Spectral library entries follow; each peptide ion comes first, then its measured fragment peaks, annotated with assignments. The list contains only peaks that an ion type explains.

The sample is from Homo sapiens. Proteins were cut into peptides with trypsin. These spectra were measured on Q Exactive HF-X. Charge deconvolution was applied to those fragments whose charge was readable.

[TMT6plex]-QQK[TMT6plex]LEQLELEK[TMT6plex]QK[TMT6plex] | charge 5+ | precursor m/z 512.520
101.071	154	immonium Q
102.055	98	immonium E
230.171	999	intact tag
358.230	53	b1+
376.277	419	y1+
468.279	121	b2-H2O+
815.553	116	a3+
843.548	497	b3+
861.595	133	y3+
928.638	110	a4+
956.633	246	b4+
990.638	183	y4+
1057.682	92	a5+
1085.676	541	b5+
1103.720	430	y5+
1185.738	101	a6+
1213.737	414	b6+
1232.766	165	y6+
1326.821	63	b7+
1345.849	65	y7+
Conf.: 99%